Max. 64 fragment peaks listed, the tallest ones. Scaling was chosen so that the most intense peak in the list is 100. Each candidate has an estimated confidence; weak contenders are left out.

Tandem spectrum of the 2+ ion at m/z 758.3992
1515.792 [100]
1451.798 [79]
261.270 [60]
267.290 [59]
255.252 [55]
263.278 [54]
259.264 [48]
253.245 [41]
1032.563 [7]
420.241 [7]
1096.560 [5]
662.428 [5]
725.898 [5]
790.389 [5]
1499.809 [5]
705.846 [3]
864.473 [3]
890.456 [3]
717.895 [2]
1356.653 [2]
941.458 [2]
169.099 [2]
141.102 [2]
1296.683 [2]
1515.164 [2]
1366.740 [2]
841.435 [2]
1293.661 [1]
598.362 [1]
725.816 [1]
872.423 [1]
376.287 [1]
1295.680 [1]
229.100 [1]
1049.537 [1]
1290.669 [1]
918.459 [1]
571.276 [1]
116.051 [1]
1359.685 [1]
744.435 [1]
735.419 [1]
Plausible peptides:
1. (tmtpro)-DPASDQM(ox)K(tmtpro): probable, 90%
Formula: C51[13C]14H108N12[15N]4O22S
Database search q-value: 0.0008
Order not fixed by the main ion series: P2-S4, M7-K8
What each peak is:
1515.792	precursor+
1032.563	y7-CH4SO+
420.241	b1+
1096.560	y7+
790.389	b5+
864.473	y5-CH4SO+
890.456	a6+
841.435	y4+
598.362	y2+
918.459	b6+

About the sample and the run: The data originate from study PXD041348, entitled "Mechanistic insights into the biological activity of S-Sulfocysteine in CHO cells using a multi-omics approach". The sample under study is from Cricetulus griseus. Sample details: run type: fraction series; strain: CHO-K1 GS; material: cells; extract: tryptic peptides, high pH reversed-phase fraction; fraction: fraction 1. Protein digestion was performed with trypsin. Spectra from timsTOF Pro.